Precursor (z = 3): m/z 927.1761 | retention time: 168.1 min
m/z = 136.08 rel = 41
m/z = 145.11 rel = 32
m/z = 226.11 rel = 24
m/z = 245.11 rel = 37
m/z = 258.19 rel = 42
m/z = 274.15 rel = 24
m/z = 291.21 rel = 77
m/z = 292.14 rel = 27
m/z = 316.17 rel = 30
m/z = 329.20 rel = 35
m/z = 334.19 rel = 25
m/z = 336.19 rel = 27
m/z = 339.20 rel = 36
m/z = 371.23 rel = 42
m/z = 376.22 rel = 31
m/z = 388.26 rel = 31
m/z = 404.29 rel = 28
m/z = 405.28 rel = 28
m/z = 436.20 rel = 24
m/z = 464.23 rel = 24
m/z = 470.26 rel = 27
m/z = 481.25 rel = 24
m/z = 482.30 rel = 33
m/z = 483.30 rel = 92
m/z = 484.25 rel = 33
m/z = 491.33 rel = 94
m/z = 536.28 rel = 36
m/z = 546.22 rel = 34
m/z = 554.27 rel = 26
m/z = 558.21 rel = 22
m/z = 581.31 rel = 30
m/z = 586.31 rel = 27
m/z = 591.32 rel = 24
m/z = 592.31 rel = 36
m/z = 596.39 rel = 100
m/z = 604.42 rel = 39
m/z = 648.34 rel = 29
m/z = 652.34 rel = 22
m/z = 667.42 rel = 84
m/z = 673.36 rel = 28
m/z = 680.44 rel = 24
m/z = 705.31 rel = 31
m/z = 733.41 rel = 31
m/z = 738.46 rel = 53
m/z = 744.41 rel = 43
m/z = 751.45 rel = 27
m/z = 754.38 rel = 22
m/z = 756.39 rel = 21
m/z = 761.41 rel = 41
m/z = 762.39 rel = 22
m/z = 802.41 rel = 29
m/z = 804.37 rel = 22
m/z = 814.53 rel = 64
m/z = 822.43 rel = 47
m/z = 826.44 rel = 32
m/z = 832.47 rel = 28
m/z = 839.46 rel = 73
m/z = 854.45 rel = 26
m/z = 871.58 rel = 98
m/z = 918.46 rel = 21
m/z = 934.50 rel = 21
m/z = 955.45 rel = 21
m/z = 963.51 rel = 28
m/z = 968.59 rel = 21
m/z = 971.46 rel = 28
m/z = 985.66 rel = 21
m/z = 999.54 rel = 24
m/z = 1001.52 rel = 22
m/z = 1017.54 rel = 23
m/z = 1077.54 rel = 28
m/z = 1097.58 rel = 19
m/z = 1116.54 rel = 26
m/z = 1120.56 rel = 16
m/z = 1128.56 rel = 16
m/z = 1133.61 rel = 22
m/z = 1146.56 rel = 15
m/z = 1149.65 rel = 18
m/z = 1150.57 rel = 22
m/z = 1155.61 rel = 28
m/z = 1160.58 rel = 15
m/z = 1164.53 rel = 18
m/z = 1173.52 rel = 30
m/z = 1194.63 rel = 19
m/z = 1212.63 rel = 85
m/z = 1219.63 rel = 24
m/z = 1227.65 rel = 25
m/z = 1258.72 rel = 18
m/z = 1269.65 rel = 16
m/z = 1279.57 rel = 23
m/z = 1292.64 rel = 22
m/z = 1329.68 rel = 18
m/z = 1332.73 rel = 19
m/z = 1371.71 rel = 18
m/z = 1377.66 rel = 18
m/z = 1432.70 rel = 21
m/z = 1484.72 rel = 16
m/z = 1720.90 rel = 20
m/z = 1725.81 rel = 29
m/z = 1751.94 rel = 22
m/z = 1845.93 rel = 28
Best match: (itraq4)-IPGAIAATEEDYGAEYLGPIISLK(itraq4)
Confidence: high
Modifications: an iTRAQ 4-plex tag on the N-terminus and an iTRAQ 4-plex tag on K24; Formula: C122[13C]6H203N27[15N]2O39; Precursor error: +4.7 ppm; Explained intensity: 28%; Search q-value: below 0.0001; Protein: Gamma-glutamyl phosphate reductase (proA, A0A2W1KJN2); Organism: Acidithiobacillus ferrooxidans; Observed mass: 2778.506 Da; Order not fixed by the main ion series: I1-A4, T8-E10, Y12-G13, A14-L17, G18-I20
Ion assignments:
  136.08 Y immonium
  291.21 y1
  339.20 int(PGAI)
  404.29 y2
  483.30 b4
  491.33 y3
  596.39 b5
  604.42 y4
  667.42 b6
  738.46 b7
  871.58 y7
  1097.58 b10
  1194.63 b11-18
  1212.63 b11
  1432.70 b13

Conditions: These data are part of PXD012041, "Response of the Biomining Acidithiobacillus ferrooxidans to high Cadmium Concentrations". Species: Acidithiobacillus ferrooxidans ATCC 53993. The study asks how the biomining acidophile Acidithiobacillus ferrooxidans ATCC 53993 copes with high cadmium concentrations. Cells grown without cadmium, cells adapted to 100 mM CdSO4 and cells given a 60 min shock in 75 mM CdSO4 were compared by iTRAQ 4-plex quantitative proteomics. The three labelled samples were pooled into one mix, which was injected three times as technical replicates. The proteins were cleaved with trypsin. The mass spectrometer was TripleTOF 5600.